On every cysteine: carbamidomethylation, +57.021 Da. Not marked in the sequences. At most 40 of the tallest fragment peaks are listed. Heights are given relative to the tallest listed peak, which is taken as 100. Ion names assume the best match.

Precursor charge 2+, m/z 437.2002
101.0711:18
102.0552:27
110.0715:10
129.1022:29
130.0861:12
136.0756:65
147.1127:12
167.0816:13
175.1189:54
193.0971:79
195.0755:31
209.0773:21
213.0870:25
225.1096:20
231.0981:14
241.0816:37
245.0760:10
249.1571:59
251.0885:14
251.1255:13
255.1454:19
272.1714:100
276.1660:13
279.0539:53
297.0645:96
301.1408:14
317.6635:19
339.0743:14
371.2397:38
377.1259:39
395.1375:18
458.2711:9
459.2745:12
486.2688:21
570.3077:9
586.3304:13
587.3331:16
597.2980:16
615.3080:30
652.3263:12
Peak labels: 175.1189: y1, 272.1714: y2, 371.2397: y3, 486.2688: y4, 615.3080: y5, 255.1454: y2-NH3, 597.2980: y5-H2O, 241.0816: b2-H2O, 102.0552: a1, 231.0981: a2
Possible sequences:
  EEEDVPR [99%]
Molecular formula: C35H56N10O16
Calculated monoisotopic mass: 872.3876 Da
Matched intensity: 32%
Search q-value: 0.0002
Source protein: Complement C4 (LOC106573398, A0ABM3EVL7)
Location: 1416-1422
Precursor neutral mass: 872.386 Da

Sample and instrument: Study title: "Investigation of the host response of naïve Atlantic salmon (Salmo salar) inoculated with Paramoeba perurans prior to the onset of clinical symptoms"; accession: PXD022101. Organism(s): Salmo salar. The sample was digested using trypsin. Data were collected with HCD fragmentation on Q Exactive.